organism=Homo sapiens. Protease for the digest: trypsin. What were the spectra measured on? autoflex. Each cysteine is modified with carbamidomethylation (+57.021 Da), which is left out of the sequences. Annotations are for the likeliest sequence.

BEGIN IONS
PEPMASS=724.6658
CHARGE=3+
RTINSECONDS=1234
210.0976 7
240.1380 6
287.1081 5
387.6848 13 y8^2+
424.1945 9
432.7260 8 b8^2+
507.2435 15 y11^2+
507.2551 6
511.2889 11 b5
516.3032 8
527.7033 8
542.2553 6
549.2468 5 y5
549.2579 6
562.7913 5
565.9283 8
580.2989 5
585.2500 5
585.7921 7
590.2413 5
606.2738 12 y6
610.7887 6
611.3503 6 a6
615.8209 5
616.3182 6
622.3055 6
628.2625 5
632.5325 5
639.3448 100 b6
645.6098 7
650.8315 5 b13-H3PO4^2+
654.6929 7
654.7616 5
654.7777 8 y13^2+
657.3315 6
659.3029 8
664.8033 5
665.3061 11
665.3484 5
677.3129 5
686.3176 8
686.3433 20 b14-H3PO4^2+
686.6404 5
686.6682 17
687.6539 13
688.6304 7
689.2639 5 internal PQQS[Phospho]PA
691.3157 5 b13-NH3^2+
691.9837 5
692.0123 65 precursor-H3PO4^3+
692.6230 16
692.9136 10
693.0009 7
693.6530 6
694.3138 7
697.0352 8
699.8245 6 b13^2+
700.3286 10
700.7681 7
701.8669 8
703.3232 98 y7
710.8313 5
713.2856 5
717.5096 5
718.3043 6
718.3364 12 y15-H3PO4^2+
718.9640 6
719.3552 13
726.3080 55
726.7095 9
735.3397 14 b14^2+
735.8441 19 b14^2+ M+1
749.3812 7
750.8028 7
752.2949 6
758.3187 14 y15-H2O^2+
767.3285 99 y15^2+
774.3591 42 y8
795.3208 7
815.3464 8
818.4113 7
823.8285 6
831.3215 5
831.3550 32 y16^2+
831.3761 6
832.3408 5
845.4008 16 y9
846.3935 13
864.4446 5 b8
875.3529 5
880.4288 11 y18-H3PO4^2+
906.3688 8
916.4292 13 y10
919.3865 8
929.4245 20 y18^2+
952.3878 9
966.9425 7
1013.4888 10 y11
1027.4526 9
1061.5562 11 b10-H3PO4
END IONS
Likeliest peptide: DKAPVQPQQS[Phospho]PAAAPGGTDEK
Probability: 99%
Lower-ranked matches: none in contention
PTMs: phosphorylation on S10
Molecular formula: C88H143N26O36P
Calculated mass: 2170.9896 Da
Explained intensity: 56%
Cleavages seen: 11 of 20